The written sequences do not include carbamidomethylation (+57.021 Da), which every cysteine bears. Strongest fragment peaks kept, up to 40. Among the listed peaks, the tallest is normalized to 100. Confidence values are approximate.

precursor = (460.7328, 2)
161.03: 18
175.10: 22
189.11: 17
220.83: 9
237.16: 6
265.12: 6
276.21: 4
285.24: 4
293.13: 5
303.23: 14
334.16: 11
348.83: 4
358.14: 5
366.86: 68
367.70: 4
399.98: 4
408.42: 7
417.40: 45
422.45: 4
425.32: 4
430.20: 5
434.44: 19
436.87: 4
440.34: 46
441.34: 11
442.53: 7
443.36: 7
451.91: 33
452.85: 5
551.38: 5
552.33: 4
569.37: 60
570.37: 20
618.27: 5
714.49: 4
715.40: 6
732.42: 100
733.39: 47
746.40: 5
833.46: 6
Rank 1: STYEHKR
Confidence: secure
Modified residues: none | Calculated monoisotopic mass: 919.4512 Da | Error: -0.1 ppm | Share of listed intensity explained: 82% | Backbone bonds with an ion: 6 of 6 | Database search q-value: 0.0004
Identified fragments: 161.03 a2 | 175.10 y1 | 189.11 b2 | 303.23 y2 | 334.16 b3-H2O | 366.86 y5++ | 417.40 y6++ | 440.34 y3 | 441.34 y3 isotope | 451.91 parent-H2O++ | 551.38 y4-H2O | 569.37 y4 | 570.37 y4 isotope | 618.27 b5 | 714.49 y5-H2O | 715.40 y5-NH3 | 732.42 y5 | 733.39 y5 isotope | 746.40 b6 | 833.46 y6

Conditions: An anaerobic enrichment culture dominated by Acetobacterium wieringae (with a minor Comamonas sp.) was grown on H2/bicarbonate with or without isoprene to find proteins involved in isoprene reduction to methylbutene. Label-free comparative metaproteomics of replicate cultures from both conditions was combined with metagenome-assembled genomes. enzyme=trypsin. Instrument: Orbitrap Fusion Lumos, HCD. Expect fragment mass errors of up to 0.5 m/z.